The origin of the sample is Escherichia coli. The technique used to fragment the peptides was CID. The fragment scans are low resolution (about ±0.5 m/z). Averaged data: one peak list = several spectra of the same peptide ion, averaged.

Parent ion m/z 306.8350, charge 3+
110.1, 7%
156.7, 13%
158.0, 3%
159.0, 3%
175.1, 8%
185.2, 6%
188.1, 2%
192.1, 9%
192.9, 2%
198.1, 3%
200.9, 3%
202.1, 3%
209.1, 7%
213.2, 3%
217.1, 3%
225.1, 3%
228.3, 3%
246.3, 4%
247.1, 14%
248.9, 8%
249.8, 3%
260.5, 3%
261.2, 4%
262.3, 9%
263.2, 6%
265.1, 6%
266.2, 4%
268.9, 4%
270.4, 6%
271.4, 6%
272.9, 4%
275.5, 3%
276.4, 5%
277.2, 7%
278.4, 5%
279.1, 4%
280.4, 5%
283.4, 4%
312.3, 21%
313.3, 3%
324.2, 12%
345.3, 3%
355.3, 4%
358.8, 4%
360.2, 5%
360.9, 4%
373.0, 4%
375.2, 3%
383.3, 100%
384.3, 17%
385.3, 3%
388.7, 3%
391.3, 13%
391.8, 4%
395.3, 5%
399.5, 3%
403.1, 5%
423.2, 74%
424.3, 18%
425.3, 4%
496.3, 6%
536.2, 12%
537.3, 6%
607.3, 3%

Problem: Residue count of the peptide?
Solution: 8 residues in total.

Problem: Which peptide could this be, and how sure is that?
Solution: HADVLAHR (prob. 99%)

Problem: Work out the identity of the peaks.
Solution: 156.7 y2++, 175.1 y1, 192.1 y3++ or b2-NH3, 209.1 b2, 312.3 y2, 324.2 b3, 383.3 y3, 384.3 y3 13C, 391.3 y7++, 423.2 b4, 424.3 b4 13C, 496.3 y4, 536.2 b5, 537.3 b5 13C, 607.3 b6

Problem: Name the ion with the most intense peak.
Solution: What appears at m/z 383.3 is y3, namely the last 3 residues (AHR), charge 1+.